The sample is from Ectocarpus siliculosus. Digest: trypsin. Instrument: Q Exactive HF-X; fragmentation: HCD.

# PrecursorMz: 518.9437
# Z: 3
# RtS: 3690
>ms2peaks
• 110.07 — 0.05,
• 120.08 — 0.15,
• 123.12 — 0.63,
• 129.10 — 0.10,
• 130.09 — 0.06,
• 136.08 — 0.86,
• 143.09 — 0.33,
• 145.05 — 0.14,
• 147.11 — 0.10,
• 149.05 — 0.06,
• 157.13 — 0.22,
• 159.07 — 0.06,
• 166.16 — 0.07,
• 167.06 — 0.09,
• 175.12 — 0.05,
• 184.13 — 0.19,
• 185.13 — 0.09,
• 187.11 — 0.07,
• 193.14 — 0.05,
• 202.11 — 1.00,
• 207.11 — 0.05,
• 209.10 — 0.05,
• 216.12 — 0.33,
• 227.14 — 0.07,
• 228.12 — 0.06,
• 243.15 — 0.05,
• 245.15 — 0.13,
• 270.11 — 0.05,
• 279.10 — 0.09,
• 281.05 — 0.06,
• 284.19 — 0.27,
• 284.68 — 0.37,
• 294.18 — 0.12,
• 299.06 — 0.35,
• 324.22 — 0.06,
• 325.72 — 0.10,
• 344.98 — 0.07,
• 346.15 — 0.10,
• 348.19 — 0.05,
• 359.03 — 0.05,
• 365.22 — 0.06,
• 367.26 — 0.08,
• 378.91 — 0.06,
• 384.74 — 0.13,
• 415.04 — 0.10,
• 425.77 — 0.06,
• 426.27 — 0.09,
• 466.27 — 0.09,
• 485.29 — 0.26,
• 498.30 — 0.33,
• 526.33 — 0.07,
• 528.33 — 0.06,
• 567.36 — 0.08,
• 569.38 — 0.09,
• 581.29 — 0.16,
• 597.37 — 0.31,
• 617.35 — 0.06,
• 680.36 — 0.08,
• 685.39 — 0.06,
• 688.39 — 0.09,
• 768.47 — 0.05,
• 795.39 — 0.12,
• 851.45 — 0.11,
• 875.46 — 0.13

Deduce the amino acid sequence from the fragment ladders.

A neutral mass of 1553.809 Da follows from the precursor at m/z 518.9437 with charge 3+.

Starting from water plus a proton (19.018), the y series reads from the C-terminus:
y1 147.11: +128.09 = K
y2 294.18: +147.07 = F
y3 365.22: +71.04 = A
y4 466.27: +101.05 = T
y5 581.29: +115.02 = D
y6 680.36: +99.07 = V
y7 795.39: +115.03 = D
MH+ minus the last y ion: 759.43 = an unread stretch

b ions: N-terminus first, starting mass one proton (1.007):
b ion 498.30: +497.29 = an unread stretch
b ion 597.37: +99.07 = V
b ion 875.46: +278.09 = a gap that may be D + Y, or F + M, or M + M(+15.99) (this step gives no order)

From b 597.37, y 795.39 and the neutral mass: 163.06 = Y

These steps get as far as (497.29 Da)VYDVDTAFK, leaving the gaps open.

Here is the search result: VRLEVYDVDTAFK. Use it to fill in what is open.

497.29 Da is VRLE, whose residues add up to 497.296.
Its calculated mass is 1553.809 Da, and the precursor gives 1553.809.

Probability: 99%
Annotated peaks: 147.11 (y1), 294.18 (y2), 365.22 (y3), 466.27 (y4), 581.29 (y5), 680.36 (y6), 795.39 (y7), 498.30 (b4), 597.37 (b5), 875.46 (b7), 129.10 (y1-18), 130.09 (y1-17), 348.19 (y3-17), 120.08 (b2-17^2), 569.38 (a5), 136.08 (immonium Y)